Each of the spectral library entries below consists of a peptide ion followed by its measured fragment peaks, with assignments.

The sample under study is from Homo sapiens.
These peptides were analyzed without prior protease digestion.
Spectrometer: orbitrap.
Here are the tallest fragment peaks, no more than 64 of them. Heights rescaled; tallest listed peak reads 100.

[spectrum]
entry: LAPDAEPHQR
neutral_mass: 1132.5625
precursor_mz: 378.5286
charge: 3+
| m/z (Th) | RelativeIntensity | assignment |
| --- | --- | --- |
| 84.045 | 7 | imm E-H2O |
| 84.081 | 6 |  |
| 86.097 | 59 | imm L/I |
| 101.072 | 3 | imm Q |
| 102.055 | 6 | imm E |
| 104.072 | 4 |  |
| 110.072 | 11 | imm H |
| 112.087 | 3 | imm R-NH3 |
| 116.071 | 4 |  |
| 120.081 | 4 |  |
| 122.081 | 3 |  |
| 129.103 | 9 |  |
| 136.076 | 2 |  |
| 141.102 | 4 |  |
| 157.134 | 28 | a2 |
| 159.076 | 4 | internal-DA-CO |
| 166.087 | 2 |  |
| 175.120 | 13 | y1 |
| 185.092 | 10 | internal-PD-CO |
| 185.129 | 12 | b2 |
| 187.071 | 8 | internal-DA |
| 187.144 | 11 |  |
| 213.087 | 16 | internal-PD |
| 215.139 | 4 |  |
| 220.622 | 2 | y3++ |
| 235.118 | 3 | internal-PH |
| 259.166 | 3 |  |
| 284.124 | 15 | internal-APD |
| 303.177 | 10 | y2 |
| 310.146 | 3 |  |
| 316.114 | 3 | internal-DAE |
| 324.666 | 5 | y5-H2O++ |
| 351.219 | 6 |  |
| 360.207 | 7 |  |
| 367.165 | 2 |  |
| 369.186 | 3 | y6++ |
| 385.172 | 3 |  |
| 401.236 | 3 |  |
| 401.707 | 2 |  |
| 404.262 | 2 |  |
| 410.216 | 4 |  |
| 413.168 | 10 | internal-PDAE |
| 440.239 | 7 | y3 |
| 451.234 | 2 |  |
| 456.761 | 2 |  |
| 457.255 | 3 |  |
| 516.292 | 4 |  |
| 517.346 | 3 |  |
| 520.264 | 2 | y4-NH3 |
| 537.290 | 100 | y4 |
| 648.319 | 2 | y5-H2O |
| 664.413 | 4 |  |
| 666.329 | 9 | y5 |
| 704.367 | 2 |  |
| 737.369 | 18 | y6 |
| 757.297 | 18 |  |
| 802.392 | 3 |  |
| 827.520 | 8 |  |
| 852.396 | 39 | y7 |
| 918.491 | 26 |  |
| 944.544 | 2 |  |
| 949.448 | 60 | y8 |
| 1088.405 | 3 |  |
| 1115.627 | 5 |  |
Posterior probability: 0.99